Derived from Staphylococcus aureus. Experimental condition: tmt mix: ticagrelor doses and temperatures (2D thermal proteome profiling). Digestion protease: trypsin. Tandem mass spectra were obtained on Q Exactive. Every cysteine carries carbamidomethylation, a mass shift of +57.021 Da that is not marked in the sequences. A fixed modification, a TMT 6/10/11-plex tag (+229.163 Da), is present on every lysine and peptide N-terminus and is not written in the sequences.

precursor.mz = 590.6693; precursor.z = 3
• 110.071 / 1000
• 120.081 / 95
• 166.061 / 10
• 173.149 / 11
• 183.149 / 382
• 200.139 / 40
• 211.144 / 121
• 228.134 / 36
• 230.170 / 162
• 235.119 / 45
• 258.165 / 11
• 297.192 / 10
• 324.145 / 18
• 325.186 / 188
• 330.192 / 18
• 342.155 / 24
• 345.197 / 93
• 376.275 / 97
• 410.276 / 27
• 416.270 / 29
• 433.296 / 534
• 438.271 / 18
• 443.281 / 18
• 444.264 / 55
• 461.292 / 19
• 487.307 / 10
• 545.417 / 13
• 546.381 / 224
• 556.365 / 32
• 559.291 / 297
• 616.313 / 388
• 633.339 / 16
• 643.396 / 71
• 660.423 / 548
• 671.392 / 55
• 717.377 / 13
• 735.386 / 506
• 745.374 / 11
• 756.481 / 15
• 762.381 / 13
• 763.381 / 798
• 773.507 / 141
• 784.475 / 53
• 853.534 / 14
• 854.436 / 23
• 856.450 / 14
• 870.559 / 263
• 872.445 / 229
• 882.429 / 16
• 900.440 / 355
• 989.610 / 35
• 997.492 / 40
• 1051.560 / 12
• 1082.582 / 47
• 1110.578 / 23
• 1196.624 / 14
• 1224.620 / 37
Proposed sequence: DVDGFHPINIGK [99%]
PTMs: only the fixed ones
Elemental formula: C75[13C]8H130N18[15N]2O22
Calculated mass: 1768.9878 Da
Mass error: -1.0 ppm
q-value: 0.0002
From protein: Bifunctional protein FolD (folD, Q99V34)
Precursor neutral mass: 1768.986 Da
Order taken from the database: none
Assignments:
  110.071 immonium H
  120.081 immonium F
  183.149 internal-PI-CO
  200.139 internal-IN-CO
  211.144 internal-PI
  228.134 internal-IN
  230.170 intact tag
  235.119 internal-HP
  325.186 internal-PIN
  342.155 internal-GFH
  345.197 b1
  376.275 y1
  416.270 a2
  433.296 y2
  438.271 internal-PINI
  444.264 b2
  546.381 y3
  559.291 b3
  616.313 b4
  643.396 y4-NH3
  660.423 y4
  735.386 a5
  745.374 b5-H2O
  756.481 y5-NH3
  763.381 b5
  773.507 y5
  853.534 y6-NH3
  870.559 y6
  872.445 a6
  882.429 b6-H2O
  900.440 b6
  997.492 b7
  1082.582 a8
  1110.578 b8
  1196.624 a9
  1224.620 b9